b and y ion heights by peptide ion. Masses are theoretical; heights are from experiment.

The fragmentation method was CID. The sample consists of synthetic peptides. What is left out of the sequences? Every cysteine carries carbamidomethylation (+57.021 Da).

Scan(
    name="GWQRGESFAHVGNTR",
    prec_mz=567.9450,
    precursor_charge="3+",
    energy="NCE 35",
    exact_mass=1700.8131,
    masses=[175.1190, 224.1192, 244.1080, 264.6375, 276.1666, 293.1483, 342.1828, 372.1666, 377.7014, 390.2096, 401.1855, 447.2310, 451.2356, 474.7198, 494.7516, 510.2383, 528.2678, 546.2994, 559.2729, 578.7678, 585.2892, 587.7836, 628.3020, 656.8127, 665.8342, 683.3583, 713.8342, 714.3318, 729.8635, 754.3954, 764.3580, 801.3638, 901.4639, 948.4323, 988.4959, 1019.4694, 1156.5283, 1174.5599, 1255.5967],
    heights=[2, 1, 3, 1, 2, 1, 28, 1, 12, 3, 2, 100, 5, 4, 34, 4, 5, 79, 18, 78, 1, 8, 56, 3, 2, 34, 5, 21, 5, 9, 5, 9, 1, 10, 3, 39, 1, 1, 1],
    annotation=["y1", "y4^2", "b2", "b4^2", "y2", "b5^2", "y6^2", "b3", "y7^2", "y3", "b7^2", "y4", "y8^2", "b8^2", "y9^2", "b9^2", "b4", "y5", "y10^2", "b10^2", "b5", "y11^2", "b11^2", "b12^2", "y12^2", "y6", "b13^2", "b6", "y13^2", "y7", "b14^2", "b7", "y8", "b8", "y9", "b9", "b10", "y11", "b11"]
)

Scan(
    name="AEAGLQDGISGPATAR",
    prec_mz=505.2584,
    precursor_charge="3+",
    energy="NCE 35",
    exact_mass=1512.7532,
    masses=[174.1055, 175.1190, 201.0870, 246.1561, 258.1505, 272.1241, 286.6612, 329.1456, 330.1772, 347.2037, 415.2299, 418.2408, 442.2296, 472.7434, 515.2936, 536.7727, 570.2882, 572.3151, 593.3148, 621.8255, 657.3441, 659.3471, 685.3151, 721.8654, 742.3366, 772.4312, 829.4526, 855.4207, 942.4527, 944.4796, 999.4742, 1072.5382, 1167.5641, 1185.6222, 1339.6488],
    heights=[1, 2, 18, 1, 13, 6, 6, 4, 10, 3, 4, 3, 14, 9, 36, 11, 8, 18, 5, 16, 100, 35, 4, 2, 24, 1, 1, 27, 8, 1, 7, 1, 1, 1, 1],
    annotation=["y3^2", "y1", "b2", "y2", "y5^2", "b3", "y6^2", "b4", "y7^2", "y3", "y9^2", "y4", "b5", "y10^2", "y5", "y11^2", "b6", "y6", "y12^2", "y13^2", "y14^2", "y7", "b7", "y15^2", "b8", "y8", "y9", "b9", "b10", "y10", "b11", "y11", "b13", "y12", "b15"]
)

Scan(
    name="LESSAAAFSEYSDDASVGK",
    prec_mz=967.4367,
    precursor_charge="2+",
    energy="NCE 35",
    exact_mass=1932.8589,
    masses=[303.2027, 330.1660, 390.2347, 417.1980, 461.2718, 471.2142, 488.2351, 559.2722, 576.2988, 630.3093, 688.3043, 691.3257, 723.8228, 759.3414, 777.3777, 778.3577, 802.8574, 846.3734, 864.4098, 910.8947, 941.4211, 993.4524, 1070.4636, 1156.5157, 1157.4957, 1243.5477, 1304.5641, 1358.5747, 1375.6012, 1446.6383, 1473.6016, 1517.6754, 1544.6387, 1631.6708, 1691.7395, 1730.7391],
    heights=[2, 2, 8, 1, 4, 1, 3, 4, 7, 14, 4, 13, 2, 16, 21, 35, 2, 15, 5, 2, 40, 6, 26, 13, 100, 4, 82, 5, 48, 32, 7, 6, 11, 5, 3, 25],
    annotation=["y3", "b3", "y4", "b4", "y5", "y9^2", "b5", "b6", "y6", "b7", "y13^2", "y7", "y14^2", "y15^2", "b8", "y8", "y16^2", "y17^2", "b9", "y18^2", "y9", "b10", "y10", "b11", "y11", "b12", "y12", "b13", "y13", "y14", "b14", "y15", "b15", "b16", "y17", "b17"]
)

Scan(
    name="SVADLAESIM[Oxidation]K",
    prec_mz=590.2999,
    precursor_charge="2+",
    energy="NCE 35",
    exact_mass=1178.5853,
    masses=[187.1077, 258.1448, 294.1482, 312.1571, 373.1718, 404.2177, 407.2323, 461.7311, 486.2558, 494.2643, 497.2497, 546.7839, 557.2930, 623.3069, 686.3356, 694.3440, 773.3676, 807.4280, 886.4517, 922.4550, 993.4921, 1033.4871, 1092.5605],
    heights=[14, 7, 11, 1, 12, 2, 13, 1, 34, 64, 31, 3, 26, 65, 28, 100, 7, 24, 3, 25, 76, 17, 1],
    annotation=["b2", "b3", "y2", "y5^2", "b4", "y7^2", "y3", "y8^2", "b5", "y4", "y9^2", "y10^2", "b6", "y5", "b7", "y6", "b8", "y7", "b9", "y8", "y9", "b10", "y10"]
)

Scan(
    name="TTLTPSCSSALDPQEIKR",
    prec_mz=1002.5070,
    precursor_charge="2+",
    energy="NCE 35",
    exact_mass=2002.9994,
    masses=[303.2139, 416.2980, 417.2344, 514.2871, 535.3036, 545.3406, 601.3192, 622.3357, 673.3992, 702.3510, 761.3498, 770.4519, 794.3934, 844.9172, 848.3818, 885.4789, 901.4593, 915.4511, 935.4139, 951.9831, 1006.4510, 1069.6000, 1119.5350, 1156.6321, 1234.5620, 1243.6641, 1331.6147, 1403.6947, 1459.6733, 1490.7268, 1587.7795, 1588.7159, 1688.8273, 1701.8000, 1801.9113, 1829.8949],
    heights=[1, 2, 1, 1, 1, 1, 1, 1, 1, 1, 1, 100, 28, 10, 1, 12, 6, 2, 2, 1, 1, 3, 4, 4, 29, 6, 1, 2, 1, 6, 24, 6, 1, 1, 1, 3],
    annotation=["y2", "y3", "b4", "b5", "y9^2", "y4", "b6", "y11^2", "y5", "y12^2", "b7", "y6", "y14^2", "y15^2", "b8", "y7", "y16^2", "b17^2", "b9", "y17^2", "b10", "y9", "b11", "y10", "b12", "y11", "b13", "y12", "b14", "y13", "y14", "b15", "y15", "b16", "y16", "b17"]
)

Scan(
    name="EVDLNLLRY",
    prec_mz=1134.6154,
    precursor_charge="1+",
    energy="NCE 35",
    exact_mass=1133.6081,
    masses=[338.1823, 344.1452, 451.2664, 457.2293, 564.3504, 571.2722, 678.3933, 684.3563, 791.4774, 797.4404, 906.5043, 953.5414, 1005.5728],
    heights=[1, 1, 1, 1, 2, 1, 3, 2, 100, 1, 3, 21, 12],
    annotation=["y2", "b3", "y3", "b4", "y4", "b5", "y5", "b6", "y6", "b7", "y7", "b8", "y8"]
)